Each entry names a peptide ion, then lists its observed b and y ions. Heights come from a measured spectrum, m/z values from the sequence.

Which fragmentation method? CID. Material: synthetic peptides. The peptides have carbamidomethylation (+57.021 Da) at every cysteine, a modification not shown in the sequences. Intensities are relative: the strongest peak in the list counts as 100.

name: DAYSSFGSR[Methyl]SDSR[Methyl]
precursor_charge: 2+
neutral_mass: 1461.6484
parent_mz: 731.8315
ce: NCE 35
Product m/z|Height|label
276.167|50|y2
478.226|1|y4
557.268|1|y10^2
638.799|2|y11^2
671.267|1|b6
674.318|62|y12^2
1072.469|13|b10
1187.496|100|b11
1274.528|1|b12

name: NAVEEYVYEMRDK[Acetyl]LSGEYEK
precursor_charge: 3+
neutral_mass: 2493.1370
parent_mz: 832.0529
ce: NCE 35
Product m/z|Height|label
285.156|5|b3
414.198|1|b4
543.241|2|b5
625.283|2|y5
633.820|3|y10^2
692.814|2|b11^2
699.340|6|y11^2
706.304|2|b6
712.315|7|y6
750.327|9|b12^2
763.861|5|y12^2
805.373|3|b7
825.399|2|y7
845.393|17|y13^2
891.922|2|b14^2
894.927|11|y14^2
935.438|2|b15^2
968.436|1|b8
976.459|20|y15^2
995.504|2|y8
1028.470|1|b17^2
1040.980|23|y16^2
1097.479|3|b9
1105.502|100|y17^2
1110.531|5|y9
1155.036|64|y18^2
1174.523|2|b19^2
1190.554|1|y19^2

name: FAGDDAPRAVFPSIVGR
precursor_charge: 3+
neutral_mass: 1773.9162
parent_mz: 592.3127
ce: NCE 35
Product m/z|Height|label
219.113|5|b2
314.692|8|y6^2
331.209|1|y3
388.227|4|y7^2
391.161|2|b4
444.293|1|y4
451.212|1|b9^2
500.746|8|b10^2
506.188|2|b5
531.325|4|y5
574.280|11|b11^2
577.225|3|b6
599.856|5|y11^2
628.378|11|y6
635.375|8|y12^2
692.888|11|y13^2
750.402|6|y14^2
772.399|1|b15^2
775.446|6|y7
778.913|100|y15^2
814.431|14|y16^2
1000.485|3|b10
1147.553|3|b11

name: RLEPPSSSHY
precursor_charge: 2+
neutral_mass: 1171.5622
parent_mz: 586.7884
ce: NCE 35
Product m/z|Height|label
182.081|14|y1
270.192|9|b2
319.140|24|y2
340.690|2|b6^2
387.674|2|y7^2
399.235|66|b3
406.172|8|y3
427.722|2|b8^2
493.204|9|y4
496.288|100|b4
580.236|3|y5
593.341|4|b5
677.289|4|y6
680.373|11|b6
767.405|22|b7
774.342|65|y7
854.437|96|b8
903.384|2|y8
991.496|18|b9
1016.468|2|y9

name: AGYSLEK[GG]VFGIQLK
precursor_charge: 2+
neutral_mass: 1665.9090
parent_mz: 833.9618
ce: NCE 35
Product m/z|Height|label
260.197|5|y2
379.161|2|b4
388.255|24|y3
402.753|1|y7^2
492.245|3|b5
501.340|14|y4
523.821|4|y8^2
558.361|78|y5
588.343|3|y9^2
621.288|8|b6
640.338|1|b11^2
644.885|10|y10^2
688.401|27|y11^2
704.367|3|b12^2
705.429|100|y6
760.909|7|b13^2
769.932|10|y12^2
798.443|4|y13^2
804.498|57|y7
863.426|22|b7
962.494|48|b8
1046.636|49|y8
1109.563|48|b9
1166.584|12|b10
1175.678|43|y9
1279.668|41|b11
1288.762|11|y10
1375.794|5|y11
1407.727|11|b12
1520.811|12|b13

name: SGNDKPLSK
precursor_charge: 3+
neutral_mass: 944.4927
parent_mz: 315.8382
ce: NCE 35
Product m/z|Height|label
117.576|9|y2^2
145.061|20|b2
147.113|4|y1
222.644|35|y4^2
234.145|17|y2
251.616|8|b5^2
259.104|2|b3
286.692|8|y5^2
300.143|3|b6^2
344.205|22|y6^2
347.229|8|y3
356.685|2|b7^2
374.131|8|b4
400.201|2|b8^2
401.227|100|y7^2
429.738|86|y8^2
444.282|23|y4
502.226|4|b5
572.377|1|y5

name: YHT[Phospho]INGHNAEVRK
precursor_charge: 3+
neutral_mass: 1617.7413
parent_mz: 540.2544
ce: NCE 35
Product m/z|Height|label
266.166|2|y4^2
301.130|100|b2
303.214|3|y2
355.139|2|b5^2
358.706|8|y6^2
402.282|26|y3
427.236|14|y7^2
452.179|27|b7^2
455.746|15|y8^2
482.144|22|b3
509.201|38|b8^2
512.768|58|y9^2
531.325|65|y4
569.310|43|y10^2
595.228|6|b4
602.362|62|y5
609.240|19|b10^2
658.775|2|b11^2
659.817|30|y11^2
709.271|5|b5
716.405|34|y6
728.346|8|y12^2
736.825|7|b12^2
766.292|5|b6
903.351|2|b7
910.485|2|y8

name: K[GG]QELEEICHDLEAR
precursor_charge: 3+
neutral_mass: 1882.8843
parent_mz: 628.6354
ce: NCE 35
Product m/z|Height|label
246.156|15|y2
370.688|22|y6^2
371.204|22|b2
371.690|8|b5^2
375.199|7|y3
436.211|3|b6^2
450.703|17|y7^2
488.283|28|y4
492.753|3|b7^2
500.246|15|b3
507.245|26|y8^2
571.767|23|y9^2
572.769|19|b8^2
603.310|49|y5
613.330|18|b4
636.288|7|y10^2
641.298|2|b9^2
692.830|59|y11^2
698.812|18|b10^2
740.369|42|y6
742.373|18|b5
755.354|6|b11^2
757.351|100|y12^2
819.875|23|b12^2
821.380|20|y13^2
855.394|5|b13^2
871.416|23|b6
900.399|29|y7
984.500|14|b7
1013.483|6|y8
1142.526|2|y9
1144.530|7|b8

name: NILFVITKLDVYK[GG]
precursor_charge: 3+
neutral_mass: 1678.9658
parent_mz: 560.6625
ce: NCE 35
Product m/z|Height|label
228.134|6|b2
261.156|4|y1
341.218|3|b3
424.219|7|y2
465.295|3|b8^2
488.287|1|b4
523.287|3|y3
547.316|3|y8^2
579.350|2|b10^2
587.355|1|b5
596.850|3|y9^2
628.884|3|b11^2
638.314|3|y4
670.385|17|y10^2
726.927|100|y11^2
751.398|2|y5
1192.694|1|y9

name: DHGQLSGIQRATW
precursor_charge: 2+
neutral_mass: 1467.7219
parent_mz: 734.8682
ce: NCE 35
Product m/z|Height|label
253.093|27|b2
306.145|4|y2
310.115|6|b3
438.173|16|b4
516.285|3|y9^2
533.283|20|y4
546.781|9|b10^2
551.257|26|b5
580.315|1|y10^2
582.299|20|b11^2
608.825|2|y11^2
632.823|100|b12^2
638.289|12|b6
661.342|24|y5
677.355|54|y12^2
695.311|17|b7
774.426|6|y6
808.395|18|b8
831.447|36|y7
918.479|63|y8
936.453|11|b9
1031.563|32|y9
1092.554|3|b10
1159.622|11|y10
1163.592|8|b11
1216.643|55|y11
1264.639|1|b12

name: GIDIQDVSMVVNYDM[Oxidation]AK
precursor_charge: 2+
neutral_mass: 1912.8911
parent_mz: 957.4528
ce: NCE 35
Product m/z|Height|label
286.140|4|b3
365.185|6|y3
399.224|3|b4
480.212|15|y4
527.282|4|b5
543.752|2|y9^2
587.268|2|y10^2
642.309|6|b6
643.276|24|y5
694.315|2|y12^2
741.378|42|b7
757.319|89|y6
758.345|34|y13^2
814.887|2|y14^2
828.410|15|b8
856.387|75|y7
872.400|3|y15^2
928.942|6|y16^2
1058.519|31|b10
1086.496|28|y9
1157.587|39|b11
1173.528|100|y10
1271.630|8|b12
1272.596|19|y11
1387.623|27|y12
1434.693|15|b13
1515.682|16|y13
1549.720|3|b14
1696.756|3|b15
1767.793|4|b16

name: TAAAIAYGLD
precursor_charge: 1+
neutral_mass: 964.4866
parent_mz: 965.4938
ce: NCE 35
Product m/z|Height|label
428.250|4|b5
467.214|3|y4
499.287|10|b6
538.251|9|y5
651.335|10|y6
662.351|20|b7
719.372|31|b8
722.372|2|y7
793.409|5|y8
832.456|100|b9
864.446|1|y9

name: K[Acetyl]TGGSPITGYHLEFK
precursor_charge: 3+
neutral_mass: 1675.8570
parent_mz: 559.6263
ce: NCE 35
Product m/z|Height|label
272.160|12|b2
285.648|4|b6^2
294.181|18|y2
329.182|1|b3
337.187|2|y5^2
392.714|2|b8^2
418.719|1|y6^2
423.224|2|y3
447.229|4|y7^2
473.235|4|b5
497.753|12|y8^2
502.756|1|b10^2
536.308|3|y4
570.288|2|b6
571.285|2|b11^2
602.822|14|y10^2
627.828|2|b12^2
646.338|3|y11^2
673.367|6|y5
674.848|9|y12^2
683.372|18|b7
692.349|25|b13^2
703.359|100|y13^2
753.883|21|y14^2
765.883|4|b14^2
836.430|3|y6
841.441|1|b9
893.452|9|y7
994.499|10|y8